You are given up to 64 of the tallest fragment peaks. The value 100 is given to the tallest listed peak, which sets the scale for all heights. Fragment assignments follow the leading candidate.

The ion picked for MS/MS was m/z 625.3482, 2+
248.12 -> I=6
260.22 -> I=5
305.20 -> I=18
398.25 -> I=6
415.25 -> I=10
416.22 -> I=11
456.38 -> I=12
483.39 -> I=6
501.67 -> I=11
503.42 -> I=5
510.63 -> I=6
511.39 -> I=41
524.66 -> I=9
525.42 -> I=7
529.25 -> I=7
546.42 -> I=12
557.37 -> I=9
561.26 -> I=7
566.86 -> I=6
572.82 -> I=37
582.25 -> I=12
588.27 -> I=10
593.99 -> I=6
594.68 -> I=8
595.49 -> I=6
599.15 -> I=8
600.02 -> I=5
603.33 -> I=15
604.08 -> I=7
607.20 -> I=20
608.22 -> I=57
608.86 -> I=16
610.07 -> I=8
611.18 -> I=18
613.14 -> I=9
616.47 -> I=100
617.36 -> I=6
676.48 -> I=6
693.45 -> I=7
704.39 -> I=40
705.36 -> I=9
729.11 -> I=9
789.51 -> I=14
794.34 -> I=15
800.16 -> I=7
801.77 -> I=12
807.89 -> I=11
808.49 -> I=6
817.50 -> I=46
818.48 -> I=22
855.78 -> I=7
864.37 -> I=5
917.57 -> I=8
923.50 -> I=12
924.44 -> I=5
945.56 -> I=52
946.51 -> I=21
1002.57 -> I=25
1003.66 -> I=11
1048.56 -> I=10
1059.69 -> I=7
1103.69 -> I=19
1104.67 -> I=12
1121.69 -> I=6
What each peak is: y2 +TK = 248.12, y3 +G = 305.20, y5 +LQ = 546.42, y6 +F = 693.45, y7 +T = 794.34, y8 +E = 923.50, b3 +[Carbamidomethyl]-RLE = 456.38, b4 +T = 557.37, b5 +F = 704.39, b6 +L = 817.50, b7 +Q = 945.56, b8 +G = 1002.57, b9 +T = 1103.69, y4-H2O = 415.25, y4-NH3 = 416.22, a6 = 789.51, a7 = 917.57, parent-H2O^2+ = 616.47, b5 isotope = 705.36, b6 isotope = 818.48, y8 isotope = 924.44, b7 isotope = 946.51, b8 isotope = 1003.66, b9 isotope = 1104.67
Likeliest peptide: [Carbamidomethyl]-RLETFLQGTK
Match probability: 0.65
Alternatives: -
Measured neutral mass: 1248.682 Da

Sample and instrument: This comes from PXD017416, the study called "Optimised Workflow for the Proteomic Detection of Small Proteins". The sample was taken from Bacillus subtilis subsp. subtilis str. 168. Experimental condition: strain: 168 trp+; material: cells; extract: Lys-C digest; method: LTQ Orbitrap Elite, CID. For these spectra the fragmentation method was CID. Fragment m/z values are accurate only to about 0.5.